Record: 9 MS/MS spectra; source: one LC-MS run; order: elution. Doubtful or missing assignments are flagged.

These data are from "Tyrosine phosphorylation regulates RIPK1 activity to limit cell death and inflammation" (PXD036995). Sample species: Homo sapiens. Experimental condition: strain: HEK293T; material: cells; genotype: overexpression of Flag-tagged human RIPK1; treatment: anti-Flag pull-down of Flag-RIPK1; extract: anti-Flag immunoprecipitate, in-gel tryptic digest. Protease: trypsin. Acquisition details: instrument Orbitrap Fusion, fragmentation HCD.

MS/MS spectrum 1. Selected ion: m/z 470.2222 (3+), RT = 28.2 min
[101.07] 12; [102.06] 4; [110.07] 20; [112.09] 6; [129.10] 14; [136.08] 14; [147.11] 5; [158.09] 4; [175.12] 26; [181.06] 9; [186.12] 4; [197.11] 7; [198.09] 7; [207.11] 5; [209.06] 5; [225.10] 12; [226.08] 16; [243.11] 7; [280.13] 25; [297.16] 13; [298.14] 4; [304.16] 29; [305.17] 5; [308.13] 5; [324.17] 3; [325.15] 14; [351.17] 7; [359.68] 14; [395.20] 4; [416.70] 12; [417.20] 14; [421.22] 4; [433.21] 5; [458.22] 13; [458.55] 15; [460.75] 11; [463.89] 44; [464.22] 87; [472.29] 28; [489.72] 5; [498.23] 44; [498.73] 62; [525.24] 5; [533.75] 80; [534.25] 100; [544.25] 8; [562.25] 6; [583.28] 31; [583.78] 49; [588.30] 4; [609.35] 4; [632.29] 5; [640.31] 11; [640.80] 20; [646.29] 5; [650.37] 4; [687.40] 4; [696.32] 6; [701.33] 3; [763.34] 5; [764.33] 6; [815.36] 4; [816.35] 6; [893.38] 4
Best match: QNVAYN[+0.9840]REEER
Confidence in the match: fairly confident, 95%
Labelled peaks: 175.12 (y1) | 304.16 (y2) | 433.21 (y3) | 562.25 (y4) | 359.68 (y5(2+)) | 417.20 (y6(2+)) | 498.73 (y7(2+)) | 534.25 (y8(2+)) | 583.78 (y9(2+)) | 640.80 (y10(2+)) | 243.11 (b2) | 158.09 (y1-NH3) | 701.33 (y5-NH3) | 351.17 (y5-NH3(2+)) | 815.36 (y6-H2O) | 816.35 (y6-NH3) | 489.72 (y7-H2O(2+)) | 525.24 (y8-H2O(2+)) | 632.29 (y10-NH3(2+)) | 225.10 (b2-H2O) | 226.08 (b2-NH3) | 324.17 (b3-H2O) | 325.15 (b3-NH3) | 395.20 (b4-H2O) | 544.25 (b9-H2O(2+)) | 101.07 (a1) | 464.22 (prec-H2O(3+)) | 102.06 (immonium E) | 112.09 (immonium R-NH3) | 136.08 (immonium Y)

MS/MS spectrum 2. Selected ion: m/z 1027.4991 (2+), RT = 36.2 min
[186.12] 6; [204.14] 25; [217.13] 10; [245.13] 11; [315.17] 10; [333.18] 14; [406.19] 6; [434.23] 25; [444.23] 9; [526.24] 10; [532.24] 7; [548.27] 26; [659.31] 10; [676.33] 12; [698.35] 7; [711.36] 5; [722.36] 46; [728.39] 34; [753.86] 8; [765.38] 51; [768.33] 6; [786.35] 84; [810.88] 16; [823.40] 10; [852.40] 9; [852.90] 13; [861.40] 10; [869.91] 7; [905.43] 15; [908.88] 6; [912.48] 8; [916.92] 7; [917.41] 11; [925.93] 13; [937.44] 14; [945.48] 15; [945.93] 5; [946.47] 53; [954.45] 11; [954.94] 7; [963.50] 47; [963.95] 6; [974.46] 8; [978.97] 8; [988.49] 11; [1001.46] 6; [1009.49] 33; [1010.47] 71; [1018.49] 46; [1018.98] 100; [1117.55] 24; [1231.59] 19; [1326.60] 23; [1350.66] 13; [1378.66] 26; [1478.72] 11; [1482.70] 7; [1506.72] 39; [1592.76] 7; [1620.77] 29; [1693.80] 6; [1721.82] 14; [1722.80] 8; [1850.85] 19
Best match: PFAQQRPYENFQNTEGK
Confidence in the match: confident, 99%
Labelled peaks: 204.14 (y2) | 333.18 (y3) | 434.23 (y4) | 548.27 (y5) | 676.33 (y6) | 823.40 (y7) | 937.44 (y8) | 1326.60 (y11) | 1482.70 (y12) | 869.91 (y14(2+)) | 905.43 (y15(2+)) | 978.97 (y16(2+)) | 245.13 (b2) | 444.23 (b4) | 728.39 (b6) | 1117.55 (b9) | 1231.59 (b10) | 1378.66 (b11) | 1506.72 (b12) | 753.86 (b12(2+)) | 1620.77 (b13) | 810.88 (b13(2+)) | 1721.82 (b14) | 861.40 (b14(2+)) | 1850.85 (b15) | 925.93 (b15(2+)) | 954.45 (b16(2+)) | 186.12 (y2-H2O) | 315.17 (y3-H2O) | 659.31 (y6-NH3) | 1592.76 (y13-H2O) | 711.36 (b6-NH3) | 852.40 (b14-H2O(2+)) | 852.90 (b14-NH3(2+)) | 916.92 (b15-H2O(2+)) | 917.41 (b15-NH3(2+)) | 945.93 (b16-NH3(2+)) | 217.13 (a2) | 1350.66 (a11) | 1478.72 (a12) | 1018.49 (prec-H2O(2+)) | 1018.98 (prec-NH3(2+))

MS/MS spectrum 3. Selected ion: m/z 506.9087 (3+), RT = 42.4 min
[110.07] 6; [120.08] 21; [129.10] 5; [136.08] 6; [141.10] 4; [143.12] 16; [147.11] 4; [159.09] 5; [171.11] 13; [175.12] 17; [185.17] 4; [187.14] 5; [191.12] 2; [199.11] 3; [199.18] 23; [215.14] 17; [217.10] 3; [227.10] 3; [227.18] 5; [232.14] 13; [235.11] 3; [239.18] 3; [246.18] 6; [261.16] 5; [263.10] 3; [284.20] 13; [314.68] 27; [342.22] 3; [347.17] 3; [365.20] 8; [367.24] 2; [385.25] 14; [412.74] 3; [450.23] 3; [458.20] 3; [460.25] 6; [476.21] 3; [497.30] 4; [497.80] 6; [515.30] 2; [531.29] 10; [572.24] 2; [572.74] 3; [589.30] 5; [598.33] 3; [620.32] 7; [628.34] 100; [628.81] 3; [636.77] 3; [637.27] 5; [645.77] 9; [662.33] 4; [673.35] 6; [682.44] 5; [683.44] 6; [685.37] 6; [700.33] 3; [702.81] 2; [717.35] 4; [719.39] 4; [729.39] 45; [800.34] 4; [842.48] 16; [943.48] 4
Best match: FDSPESHVGVAW[+31.9898]R
Confidence in the match: doubtful, 35%
Labelled peaks: 175.12 (y1) | 620.32 (y5) | 719.39 (y6) | 943.48 (y8) | 628.81 (y11(2+)) | 263.10 (b2) | 235.11 (a2) | 110.07 (immonium H) | 120.08 (immonium F) | 159.09 (immonium W)

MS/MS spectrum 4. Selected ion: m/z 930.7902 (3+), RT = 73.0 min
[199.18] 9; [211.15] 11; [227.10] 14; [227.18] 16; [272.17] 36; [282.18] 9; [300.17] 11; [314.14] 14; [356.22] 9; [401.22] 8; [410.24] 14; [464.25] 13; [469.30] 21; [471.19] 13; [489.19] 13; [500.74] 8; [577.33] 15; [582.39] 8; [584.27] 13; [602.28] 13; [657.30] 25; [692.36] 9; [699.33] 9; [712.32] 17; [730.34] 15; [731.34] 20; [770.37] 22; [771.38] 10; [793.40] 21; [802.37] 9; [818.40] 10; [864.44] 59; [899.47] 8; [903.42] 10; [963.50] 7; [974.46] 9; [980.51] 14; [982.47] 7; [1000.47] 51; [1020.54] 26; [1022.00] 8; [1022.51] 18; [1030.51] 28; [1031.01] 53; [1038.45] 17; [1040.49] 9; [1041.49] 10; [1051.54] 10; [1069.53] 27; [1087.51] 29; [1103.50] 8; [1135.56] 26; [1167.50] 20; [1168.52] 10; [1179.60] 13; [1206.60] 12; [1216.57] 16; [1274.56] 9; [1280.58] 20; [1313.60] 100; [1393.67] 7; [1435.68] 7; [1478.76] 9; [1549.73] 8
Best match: SGTQDIQPGPLFNNN[+0.9840]ADGVATDITSTR
Confidence in the match: doubtful, 30%
Also possible: SGTQDIQPGPLFNN[+0.9840]NADGVATDITSTR, doubtful, 25%; SGTQDIQPGPLFNNNADGVATDITSTR with an M+1 precursor, doubtful, 20%; SGTQDIQPGPLFN[+0.9840]NNADGVATDITSTR, doubtful, 10%
Labelled peaks under the best match: 464.25 (y4) | 577.33 (y5) | 692.36 (y6) | 793.40 (y7) | 864.44 (y8) | 963.50 (y9) | 1020.54 (y10) | 1135.56 (y11) | 1206.60 (y12) | 1435.68 (y14) | 1549.73 (y15) | 982.47 (y19(2+)) | 1031.01 (y20(2+)) | 489.19 (b5) | 602.28 (b6) | 730.34 (b7) | 1022.00 (y20-H2O(2+)) | 471.19 (b5-H2O) | 584.27 (b6-H2O) | 712.32 (b7-H2O)

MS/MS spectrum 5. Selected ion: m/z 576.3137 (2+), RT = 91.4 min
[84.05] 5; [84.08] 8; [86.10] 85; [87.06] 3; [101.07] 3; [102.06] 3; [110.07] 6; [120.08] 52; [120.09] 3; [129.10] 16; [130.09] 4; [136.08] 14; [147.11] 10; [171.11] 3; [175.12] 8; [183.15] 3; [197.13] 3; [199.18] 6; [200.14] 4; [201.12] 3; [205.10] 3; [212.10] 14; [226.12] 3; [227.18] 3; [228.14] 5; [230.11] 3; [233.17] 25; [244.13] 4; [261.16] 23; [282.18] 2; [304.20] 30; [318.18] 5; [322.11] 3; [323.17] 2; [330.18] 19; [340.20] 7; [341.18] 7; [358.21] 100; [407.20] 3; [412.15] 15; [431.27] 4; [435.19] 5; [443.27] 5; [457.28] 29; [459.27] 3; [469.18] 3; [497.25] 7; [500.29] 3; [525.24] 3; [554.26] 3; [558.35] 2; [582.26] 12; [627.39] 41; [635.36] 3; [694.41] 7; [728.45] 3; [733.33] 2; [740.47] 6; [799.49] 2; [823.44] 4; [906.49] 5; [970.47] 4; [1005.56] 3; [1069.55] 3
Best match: FLC[+47.9847]IGLVPNK
Confidence in the match: fairly confident, 85%
Labelled peaks: 147.11 (y1) | 358.21 (y3) | 457.28 (y4) | 627.39 (y6) | 740.47 (y7) | 261.16 (b2) | 412.15 (b3) | 525.24 (b4) | 582.26 (b5) | 129.10 (y1-H2O) | 130.09 (y1-NH3) | 244.13 (y2-NH3) | 340.20 (y3-H2O) | 341.18 (y3-NH3) | 233.17 (a2) | 497.25 (a4) | 554.26 (a5) | 171.11 (IG internal) | 197.13 (VP internal) | 212.10 (PN internal) | 322.11 (C[+47.9847]IG internal) | 435.19 (LC[+47.9847]IG internal) | 84.08 (immonium K-NH3) | 86.10 (immonium L/I) | 87.06 (immonium N) | 120.08 (immonium F)

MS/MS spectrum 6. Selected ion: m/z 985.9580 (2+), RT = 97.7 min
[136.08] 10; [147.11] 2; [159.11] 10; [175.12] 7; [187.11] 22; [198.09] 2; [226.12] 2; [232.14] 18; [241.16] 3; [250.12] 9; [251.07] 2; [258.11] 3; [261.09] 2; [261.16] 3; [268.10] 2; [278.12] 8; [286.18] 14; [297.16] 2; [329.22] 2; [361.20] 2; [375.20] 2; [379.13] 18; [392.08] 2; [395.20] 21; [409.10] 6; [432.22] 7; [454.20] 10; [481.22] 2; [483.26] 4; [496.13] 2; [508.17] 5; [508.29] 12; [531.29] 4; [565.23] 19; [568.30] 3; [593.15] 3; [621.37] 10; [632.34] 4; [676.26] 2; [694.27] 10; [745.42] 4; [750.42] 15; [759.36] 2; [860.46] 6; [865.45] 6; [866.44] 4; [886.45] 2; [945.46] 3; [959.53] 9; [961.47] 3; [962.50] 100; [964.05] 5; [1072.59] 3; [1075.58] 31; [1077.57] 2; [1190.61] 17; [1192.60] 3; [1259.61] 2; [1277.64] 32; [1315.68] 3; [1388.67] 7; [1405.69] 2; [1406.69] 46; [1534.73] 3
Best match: SVVC[+47.9847]QESDLPDELLYGR
Confidence in the match: fairly confident, 90%
Labelled peaks: 175.12 (y1) | 232.14 (y2) | 395.20 (y3) | 508.29 (y4) | 621.37 (y5) | 750.42 (y6) | 865.45 (y7) | 962.50 (y8) | 1075.58 (y9) | 1190.61 (y10) | 1277.64 (y11) | 1406.69 (y12) | 187.11 (b2) | 286.18 (b3) | 565.23 (b5) | 694.27 (b6) | 945.46 (y8-NH3) | 1388.67 (y12-H2O) | 759.36 (y13-NH3(2+)) | 676.26 (b6-H2O) | 159.11 (a2) | 251.07 (VC[+47.9847] internal) | 258.11 (QE internal) | 379.13 (VC[+47.9847]Q internal) | 409.10 (C[+47.9847]QE internal) | 496.13 (C[+47.9847]QES internal) | 508.17 (VC[+47.9847]QE internal) | 568.30 (PDELL internal) | 136.08 (immonium Y)

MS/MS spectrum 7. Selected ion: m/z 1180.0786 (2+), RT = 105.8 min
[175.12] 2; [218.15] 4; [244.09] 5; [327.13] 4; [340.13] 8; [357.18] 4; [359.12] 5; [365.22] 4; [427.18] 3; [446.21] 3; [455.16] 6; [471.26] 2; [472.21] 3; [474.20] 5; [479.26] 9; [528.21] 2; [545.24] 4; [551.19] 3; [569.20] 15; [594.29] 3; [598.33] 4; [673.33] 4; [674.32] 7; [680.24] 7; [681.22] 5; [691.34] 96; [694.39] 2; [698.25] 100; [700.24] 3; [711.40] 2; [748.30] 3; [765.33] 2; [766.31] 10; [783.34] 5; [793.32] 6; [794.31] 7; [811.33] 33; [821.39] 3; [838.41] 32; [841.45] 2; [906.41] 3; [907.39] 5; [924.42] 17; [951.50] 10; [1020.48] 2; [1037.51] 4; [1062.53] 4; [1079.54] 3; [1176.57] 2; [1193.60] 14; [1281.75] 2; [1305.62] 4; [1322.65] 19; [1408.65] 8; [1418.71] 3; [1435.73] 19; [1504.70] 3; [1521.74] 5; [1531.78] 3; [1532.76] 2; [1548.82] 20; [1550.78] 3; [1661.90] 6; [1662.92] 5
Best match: C[+39.9949]PVDNEILLENQLFPDNFAK
Confidence in the match: leaning, 70%
Labelled peaks: 218.15 (y2) | 365.22 (y3) | 479.26 (y4) | 594.29 (y5) | 691.34 (y6) | 838.41 (y7) | 951.50 (y8) | 1079.54 (y9) | 1193.60 (y10) | 1322.65 (y11) | 1435.73 (y12) | 1548.82 (y13) | 1661.90 (y14) | 340.13 (b3) | 455.16 (b4) | 569.20 (b5) | 698.25 (b6) | 811.33 (b7) | 924.42 (b8) | 1037.51 (b9) | 1408.65 (b12) | 1521.74 (b13) | 673.33 (y6-H2O) | 674.32 (y6-NH3) | 821.39 (y7-NH3) | 1062.53 (y9-NH3) | 1176.57 (y10-NH3) | 1305.62 (y11-NH3) | 1418.71 (y12-NH3) | 1531.78 (y13-NH3) | 551.19 (b5-H2O) | 680.24 (b6-H2O) | 681.22 (b6-NH3) | 793.32 (b7-H2O) | 794.31 (b7-NH3) | 906.41 (b8-H2O) | 907.39 (b8-NH3) | 1020.48 (b9-NH3) | 1504.70 (b13-NH3) | 783.34 (a7) | 244.09 (NE internal) | 327.13 (PDN internal) | 357.18 (NEI internal) | 359.12 (DNE internal) | 472.21 (DNEI internal) | 474.20 (FPDN internal) | 545.24 (PDNFA internal)

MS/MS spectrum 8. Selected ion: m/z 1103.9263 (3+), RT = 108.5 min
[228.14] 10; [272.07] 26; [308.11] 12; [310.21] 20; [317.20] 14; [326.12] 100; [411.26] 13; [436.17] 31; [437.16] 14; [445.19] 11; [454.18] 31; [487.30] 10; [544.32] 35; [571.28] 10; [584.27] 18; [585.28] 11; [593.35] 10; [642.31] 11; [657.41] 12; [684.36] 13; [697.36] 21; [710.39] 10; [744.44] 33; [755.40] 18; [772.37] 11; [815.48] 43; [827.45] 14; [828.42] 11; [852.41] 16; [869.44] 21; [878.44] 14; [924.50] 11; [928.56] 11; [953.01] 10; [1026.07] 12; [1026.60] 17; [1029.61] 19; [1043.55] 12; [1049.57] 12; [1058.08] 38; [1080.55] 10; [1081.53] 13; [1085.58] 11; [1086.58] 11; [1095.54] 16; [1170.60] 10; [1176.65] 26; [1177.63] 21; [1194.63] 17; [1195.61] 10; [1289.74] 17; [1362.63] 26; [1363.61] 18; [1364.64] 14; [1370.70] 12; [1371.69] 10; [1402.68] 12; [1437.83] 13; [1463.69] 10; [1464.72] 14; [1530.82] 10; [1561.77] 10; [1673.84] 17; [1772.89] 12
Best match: IEEAQLANPDIPLGPAENFLM[+15.9949]TLASIGGLAAR with an M+1 precursor
Confidence in the match: confident, 99%
Labelled peaks: 317.20 (y3) | 487.30 (y5) | 544.32 (y6) | 657.41 (y7) | 744.44 (y8) | 815.48 (y9) | 928.56 (y10) | 1029.61 (y11) | 1176.65 (y12) | 1289.74 (y13) | 924.50 (y18(2+)) | 953.01 (y19(2+)) | 1058.08 (y21(2+)) | 571.28 (b5) | 684.36 (b6) | 755.40 (b7) | 869.44 (b8) | 1081.53 (b10) | 1194.63 (b11) | 710.39 (y14-NH3(2+)) | 1026.07 (y21-CH4SO(2+)) | 1049.57 (y21-NH3(2+)) | 852.41 (b8-NH3) | 228.14 (IGG internal)

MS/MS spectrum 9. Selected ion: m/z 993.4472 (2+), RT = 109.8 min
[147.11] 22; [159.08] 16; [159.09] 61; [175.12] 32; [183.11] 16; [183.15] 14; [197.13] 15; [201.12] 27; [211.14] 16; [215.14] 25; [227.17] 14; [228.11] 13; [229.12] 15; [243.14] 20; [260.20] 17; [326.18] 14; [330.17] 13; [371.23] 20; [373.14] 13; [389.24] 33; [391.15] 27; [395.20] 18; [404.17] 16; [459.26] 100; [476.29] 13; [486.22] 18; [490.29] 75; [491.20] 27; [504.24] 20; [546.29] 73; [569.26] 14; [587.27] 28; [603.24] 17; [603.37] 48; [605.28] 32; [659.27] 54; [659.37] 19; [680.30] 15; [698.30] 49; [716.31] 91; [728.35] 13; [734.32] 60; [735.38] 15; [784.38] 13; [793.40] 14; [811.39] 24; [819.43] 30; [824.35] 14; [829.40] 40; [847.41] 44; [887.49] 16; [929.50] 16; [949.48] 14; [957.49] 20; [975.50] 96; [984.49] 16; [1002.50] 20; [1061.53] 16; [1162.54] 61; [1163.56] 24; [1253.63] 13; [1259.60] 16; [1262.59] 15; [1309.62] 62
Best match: C[+39.9949]FLSWFC[+57.0215]DDILSPNTK
Confidence in the match: leaning, 70%
Labelled peaks: 147.11 (y1) | 459.26 (y4) | 546.29 (y5) | 659.37 (y6) | 887.49 (y8) | 1162.54 (y10) | 1309.62 (y11) | 404.17 (b3) | 491.20 (b4) | 824.35 (b6) | 659.27 (b5-H2O) | 159.09 (immonium W)